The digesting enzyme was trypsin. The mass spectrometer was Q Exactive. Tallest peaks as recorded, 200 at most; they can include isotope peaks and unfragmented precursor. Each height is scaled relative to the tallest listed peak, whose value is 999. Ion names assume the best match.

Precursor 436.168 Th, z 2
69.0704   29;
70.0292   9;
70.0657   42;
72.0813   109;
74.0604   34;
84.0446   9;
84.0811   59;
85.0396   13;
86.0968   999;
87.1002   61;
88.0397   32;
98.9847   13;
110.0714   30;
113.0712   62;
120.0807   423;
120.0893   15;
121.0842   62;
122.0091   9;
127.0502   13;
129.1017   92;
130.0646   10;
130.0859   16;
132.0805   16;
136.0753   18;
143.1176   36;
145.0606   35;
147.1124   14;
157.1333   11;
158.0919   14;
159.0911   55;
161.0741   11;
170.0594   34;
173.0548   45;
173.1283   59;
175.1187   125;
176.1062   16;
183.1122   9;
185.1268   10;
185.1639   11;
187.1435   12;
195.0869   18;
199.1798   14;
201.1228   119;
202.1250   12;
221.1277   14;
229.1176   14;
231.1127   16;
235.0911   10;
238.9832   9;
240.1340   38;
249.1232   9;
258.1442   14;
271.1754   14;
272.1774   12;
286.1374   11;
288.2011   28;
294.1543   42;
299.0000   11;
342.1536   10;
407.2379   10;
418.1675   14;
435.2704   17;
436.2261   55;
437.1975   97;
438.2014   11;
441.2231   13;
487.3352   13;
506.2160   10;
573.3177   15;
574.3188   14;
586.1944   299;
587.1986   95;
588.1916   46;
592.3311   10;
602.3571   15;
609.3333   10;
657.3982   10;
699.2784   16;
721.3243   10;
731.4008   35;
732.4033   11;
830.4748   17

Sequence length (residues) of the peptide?
It contains 7 residues.

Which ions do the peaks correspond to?
86.0968 L/I immonium
87.1002 L/I immonium 13C
88.0397 a(1)
145.0606 a(2)
158.0919 y(1)-NH3
173.0548 b(2)
175.1187 y(1)
258.1442 a(3)
271.1754 y(2)-NH3
286.1374 b(3)
288.2011 y(2)
299.0000 internal-C[Methylthio]C[Methylthio]
586.1944 y(4)
587.1986 y(4) 13C
699.2784 y(5)

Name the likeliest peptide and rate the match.
#1 DGLC[Methylthio]C[Methylthio]IR, 0.95

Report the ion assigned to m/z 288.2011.
Ion y(2) is the peak at m/z 288.2011: the last 2 residues (IR), charge 1+.

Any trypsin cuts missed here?
No, none.

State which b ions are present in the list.
b2 and b3.